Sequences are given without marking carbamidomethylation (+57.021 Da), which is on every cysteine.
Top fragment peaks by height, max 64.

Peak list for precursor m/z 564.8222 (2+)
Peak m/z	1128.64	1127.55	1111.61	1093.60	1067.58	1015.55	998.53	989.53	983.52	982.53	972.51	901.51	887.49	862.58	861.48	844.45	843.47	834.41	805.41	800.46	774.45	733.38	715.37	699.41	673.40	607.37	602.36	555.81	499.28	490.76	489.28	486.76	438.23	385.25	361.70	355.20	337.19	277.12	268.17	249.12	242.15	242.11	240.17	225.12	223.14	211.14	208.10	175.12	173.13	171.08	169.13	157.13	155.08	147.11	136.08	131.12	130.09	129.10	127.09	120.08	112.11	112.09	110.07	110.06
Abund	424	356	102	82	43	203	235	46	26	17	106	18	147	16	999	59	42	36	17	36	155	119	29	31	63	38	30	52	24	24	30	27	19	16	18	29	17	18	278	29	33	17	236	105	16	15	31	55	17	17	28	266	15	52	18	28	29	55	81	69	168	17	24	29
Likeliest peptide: (+26)-IQSTALRGEK, 0.75
Observed mass: 1127.630 Da
Ion assignments: 112.09: imm R-NH3; 112.11: a(1); 129.10: y(1)-H2O; 130.09: y(1)-NH3; 147.11: y(1); 240.17: a(2); 268.17: b(2); 337.19: b(3)-H2O; 355.20: b(3); 438.23: b(4)-H2O; 486.76: y(9)-NH3 2+; 489.28: y(4); 555.81: parent-H2O 2+; 602.36: y(5); 673.40: y(6); 774.45: y(7); 843.47: y(8)-H2O; 844.45: y(8)-NH3; 861.48: y(8); 972.51: y(9)-NH3; 982.53: b(9); 989.53: y(9); 1128.64: parent

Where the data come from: The sample was taken from Homo sapiens. Recorded for this sample: strain: HEK293T; material: cell lysate pulldown; extract: neutravidin affinity pulldown. Proteins were subjected to digestion with trypsin. Run on Orbitrap Exploris 480. The peak lists were processed by MaxQuant, which moves fragments of known charge to their 1+ m/z.